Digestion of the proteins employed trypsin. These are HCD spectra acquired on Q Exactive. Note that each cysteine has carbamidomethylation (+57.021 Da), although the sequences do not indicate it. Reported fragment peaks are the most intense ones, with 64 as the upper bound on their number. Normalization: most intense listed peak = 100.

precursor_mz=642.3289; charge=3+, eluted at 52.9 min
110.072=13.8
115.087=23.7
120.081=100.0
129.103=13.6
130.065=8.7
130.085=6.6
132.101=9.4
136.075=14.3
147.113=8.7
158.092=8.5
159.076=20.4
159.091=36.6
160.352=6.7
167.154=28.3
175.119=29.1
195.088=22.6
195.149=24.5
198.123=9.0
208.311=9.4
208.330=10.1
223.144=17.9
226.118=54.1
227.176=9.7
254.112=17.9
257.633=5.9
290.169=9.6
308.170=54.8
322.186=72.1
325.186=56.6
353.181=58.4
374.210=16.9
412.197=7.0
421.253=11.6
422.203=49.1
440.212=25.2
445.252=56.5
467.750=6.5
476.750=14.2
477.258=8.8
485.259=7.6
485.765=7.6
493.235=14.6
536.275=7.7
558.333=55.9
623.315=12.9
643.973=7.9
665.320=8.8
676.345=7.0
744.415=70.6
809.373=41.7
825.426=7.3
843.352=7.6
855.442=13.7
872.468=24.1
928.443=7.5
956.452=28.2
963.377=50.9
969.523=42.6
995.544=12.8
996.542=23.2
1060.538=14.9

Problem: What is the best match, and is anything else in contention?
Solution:
#1 GHLISDADFPQWLAQAR, 0.99

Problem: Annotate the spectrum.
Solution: 110.072 is imm(H) | 120.081 is imm(F) | 158.092 is y1-NH3 | 159.091 is imm(W) | 175.119 is y1 | 195.088 is b2 | 198.123 is internal PQ-CO | 226.118 is internal PQ | 227.176 is internal LI | 308.170 is b3 | 374.210 is y3 | 412.197 is internal PQW | 421.253 is b4 | 445.252 is y4 | 476.750 is y8-NH3²⁺ | 485.259 is y8²⁺ | 485.765 is y8²⁺+i | 558.333 is y5 | 623.315 is b6 | 676.345 is b7-H2O | 744.415 is y6 | 809.373 is b8 | 855.442 is y7-NH3 | 872.468 is y7 | 928.443 is a9 | 956.452 is b9 | 969.523 is y8